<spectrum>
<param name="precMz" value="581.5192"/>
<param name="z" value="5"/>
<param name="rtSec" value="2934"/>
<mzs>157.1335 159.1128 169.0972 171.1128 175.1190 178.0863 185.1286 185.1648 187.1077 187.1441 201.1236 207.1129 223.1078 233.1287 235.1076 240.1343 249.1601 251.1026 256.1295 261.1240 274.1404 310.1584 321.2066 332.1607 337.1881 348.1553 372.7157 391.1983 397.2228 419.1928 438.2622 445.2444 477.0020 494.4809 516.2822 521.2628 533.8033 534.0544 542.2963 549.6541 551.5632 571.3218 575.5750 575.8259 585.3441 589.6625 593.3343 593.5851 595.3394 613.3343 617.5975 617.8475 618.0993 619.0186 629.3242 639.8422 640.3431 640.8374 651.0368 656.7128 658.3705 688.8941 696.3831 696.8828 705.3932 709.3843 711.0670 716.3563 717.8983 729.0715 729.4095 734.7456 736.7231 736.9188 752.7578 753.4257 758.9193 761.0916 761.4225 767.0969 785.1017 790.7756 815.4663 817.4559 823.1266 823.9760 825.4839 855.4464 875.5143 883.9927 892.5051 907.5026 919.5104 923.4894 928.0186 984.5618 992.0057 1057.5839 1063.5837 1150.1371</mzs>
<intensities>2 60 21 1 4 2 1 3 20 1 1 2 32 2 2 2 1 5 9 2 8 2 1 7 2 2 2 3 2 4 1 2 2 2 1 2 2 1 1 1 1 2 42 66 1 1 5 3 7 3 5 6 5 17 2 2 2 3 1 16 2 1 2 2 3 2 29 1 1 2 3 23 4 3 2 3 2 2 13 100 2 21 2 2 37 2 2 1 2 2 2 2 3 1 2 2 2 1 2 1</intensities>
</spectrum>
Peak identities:
- 175.1190: y1
- 923.4894: y8
- 717.8983: y13++
- 823.9760: y15++
- 549.6541: y15+++
- 892.5051: y16++
- 595.3394: y16+++
- 928.0186: y17++
- 619.0186: y17+++
- 984.5618: y18++
- 656.7128: y18+++
- 711.0670: y19+++
- 734.7456: y20+++
- 1150.1371: y21++
- 767.0969: y21+++
- 790.7756: y22+++
- 823.1266: y23+++
- 187.1077: b2
- 274.1404: b3
- 709.3843: y13-NH3++
- 758.9193: y14-NH3++
- 815.4663: y15-NH3++
- 883.9927: y16-NH3++
- 919.5104: y17-NH3++
- 1057.5839: y19-NH3++
- 169.0972: b2-H2O
- 256.1295: b3-H2O
- 419.1928: b4-H2O
- 159.1128: a2
- 157.1335: int(LA-CO)
- 171.1128: int(VA)
- 185.1286: int(LA)
- 207.1129: int(AY-CO)
- 223.1078: int(SY-CO)
- 233.1287: int(YP-CO)
- 235.1076: int(AY)
- 240.1343: int(APA)
- 251.1026: int(SY)
- 261.1240: int(YP)
- 332.1607: int(YPA)
- 337.1881: int(PAPA)
- 348.1553: int(SYP)
- 445.2444: int(PAYL)
- 516.2822: int(PAYLA)
- 613.3343: int(PAPAYL)
Proposed peptide: SVSYPAPAYLAHLVAARGRVYLTGTNR
Est. probability: 99%
Mods: none; Molecular formula: C131H207N39O36; Monoisotopic mass: 2902.5566 Da; Explained intensity: 66%; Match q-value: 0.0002; Neutral mass: 2902.560 Da; Residues the ladder does not order: S1-V2, L13-V14, A15-R19, V20-N26

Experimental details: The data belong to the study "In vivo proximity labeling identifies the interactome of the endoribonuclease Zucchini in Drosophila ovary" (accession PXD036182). Organism of origin: Drosophila melanogaster. Sample details: material: ovary; genotype: transgenic Zucchini-TurboID; treatment: bait: Zucchini-TurboID; extract: streptavidin-enriched biotinylated peptides. The peptides result from digestion with trypsin. MS instrument: Orbitrap Eclipse | fragmentation: HCD.